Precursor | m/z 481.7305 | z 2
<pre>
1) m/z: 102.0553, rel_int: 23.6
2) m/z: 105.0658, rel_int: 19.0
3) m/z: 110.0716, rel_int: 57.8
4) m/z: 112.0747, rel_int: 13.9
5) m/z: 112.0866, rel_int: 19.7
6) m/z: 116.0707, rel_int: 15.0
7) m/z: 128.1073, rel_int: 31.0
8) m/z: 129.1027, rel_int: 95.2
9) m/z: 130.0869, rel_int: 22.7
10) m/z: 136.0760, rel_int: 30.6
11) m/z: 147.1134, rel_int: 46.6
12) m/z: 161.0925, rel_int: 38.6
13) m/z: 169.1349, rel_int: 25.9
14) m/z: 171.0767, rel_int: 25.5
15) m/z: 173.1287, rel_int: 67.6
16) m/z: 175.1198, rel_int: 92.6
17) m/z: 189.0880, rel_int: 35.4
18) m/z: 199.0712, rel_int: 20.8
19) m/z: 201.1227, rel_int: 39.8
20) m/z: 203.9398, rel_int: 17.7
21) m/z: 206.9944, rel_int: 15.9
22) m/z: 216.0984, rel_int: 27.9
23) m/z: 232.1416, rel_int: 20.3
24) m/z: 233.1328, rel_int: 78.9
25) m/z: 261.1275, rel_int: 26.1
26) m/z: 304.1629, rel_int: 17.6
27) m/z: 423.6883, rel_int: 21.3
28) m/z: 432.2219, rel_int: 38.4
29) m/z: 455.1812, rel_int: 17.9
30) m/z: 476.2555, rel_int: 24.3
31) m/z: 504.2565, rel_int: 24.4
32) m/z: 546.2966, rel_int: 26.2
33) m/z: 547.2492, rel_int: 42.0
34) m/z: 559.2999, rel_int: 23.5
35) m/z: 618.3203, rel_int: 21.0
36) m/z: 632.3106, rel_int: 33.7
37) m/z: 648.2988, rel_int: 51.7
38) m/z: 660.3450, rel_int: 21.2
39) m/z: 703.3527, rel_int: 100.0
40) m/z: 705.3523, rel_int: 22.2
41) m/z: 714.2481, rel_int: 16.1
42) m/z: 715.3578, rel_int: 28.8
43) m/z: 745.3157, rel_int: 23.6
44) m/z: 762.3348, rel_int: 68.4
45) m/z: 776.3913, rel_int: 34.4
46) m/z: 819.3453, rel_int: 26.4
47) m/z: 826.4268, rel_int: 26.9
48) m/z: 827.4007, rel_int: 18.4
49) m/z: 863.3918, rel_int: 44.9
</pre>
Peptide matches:
1) VTNTDAEGR [0.99]
Formula: C37H63N13O17; Theoretical neutral mass: 961.4465 Da; Explained intensity: 33%; Backbone bonds with an ion: 7 of 8; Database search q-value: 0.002; From protein: Cytosol aminopeptidase domain-containing protein (101742623, A0A8R1WH99); Species: Bombyx mori; Order not fixed by the main ion series: A6-E7
Identified fragments:
102.06  immonium E
112.09  immonium R-NH3
173.13  a2
175.12  y1
201.12  b2
232.14  y2
423.69  y8-NH3++
432.22  y4
547.25  y5
648.30  y6
745.32  y7-NH3
762.33  y7
863.39  y8

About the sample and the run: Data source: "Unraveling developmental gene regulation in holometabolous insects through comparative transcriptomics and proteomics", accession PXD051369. The sample was prepared from Bombyx mori. Sample details: material: whole animal; time: pupa, day 3 post-pupation; stage: pupa. Proteins were digested with trypsin. MS instrument: Orbitrap Exploris 480 | fragmentation: HCD.